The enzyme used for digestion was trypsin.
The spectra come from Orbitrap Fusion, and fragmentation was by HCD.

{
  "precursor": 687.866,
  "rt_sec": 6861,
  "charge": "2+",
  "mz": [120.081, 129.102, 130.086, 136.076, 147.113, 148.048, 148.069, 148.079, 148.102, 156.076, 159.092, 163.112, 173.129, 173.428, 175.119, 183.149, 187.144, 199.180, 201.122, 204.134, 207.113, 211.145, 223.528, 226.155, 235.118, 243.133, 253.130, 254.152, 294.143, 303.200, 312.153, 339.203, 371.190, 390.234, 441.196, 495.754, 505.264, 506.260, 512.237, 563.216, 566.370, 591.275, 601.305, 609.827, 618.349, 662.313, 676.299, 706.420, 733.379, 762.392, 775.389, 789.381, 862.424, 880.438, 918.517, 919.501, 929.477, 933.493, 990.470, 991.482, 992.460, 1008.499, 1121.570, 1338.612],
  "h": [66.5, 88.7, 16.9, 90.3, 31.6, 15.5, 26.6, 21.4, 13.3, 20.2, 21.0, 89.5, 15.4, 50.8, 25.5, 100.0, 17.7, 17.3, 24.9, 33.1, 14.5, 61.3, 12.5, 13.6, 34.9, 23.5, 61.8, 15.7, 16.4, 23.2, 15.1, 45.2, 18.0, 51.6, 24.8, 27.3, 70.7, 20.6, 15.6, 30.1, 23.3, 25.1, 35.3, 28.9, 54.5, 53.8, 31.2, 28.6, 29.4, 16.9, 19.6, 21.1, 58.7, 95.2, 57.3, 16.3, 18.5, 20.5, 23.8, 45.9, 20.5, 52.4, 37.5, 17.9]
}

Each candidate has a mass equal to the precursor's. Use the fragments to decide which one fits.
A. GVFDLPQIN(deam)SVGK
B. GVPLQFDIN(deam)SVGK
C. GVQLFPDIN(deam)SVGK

Choose B, GVPLQFDIN(deam)SVGK. b and y ions matched in the spectrum: 7 for A, 12 for B and 8 for C.

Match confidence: almost certain
Identified fragments: imm. F (120.08); a2 (129.10); y1-17 (130.09); y1 (147.11); int PL-28 (183.15); y2 (204.13); int PL (211.15); a3 (226.16); b3 (254.15); y3 (303.20); int PLQ (339.20); y4 (390.23); y9-18^2+ (495.75); y5 (505.26); y11-17^2+ (601.31); y11^2+ (609.83); y6 (618.35); y7 (733.38); y8-18 (862.42); y8 (880.44); y9-18 (990.47); y9-17 (991.48); y9 (1008.50); y10 (1121.57)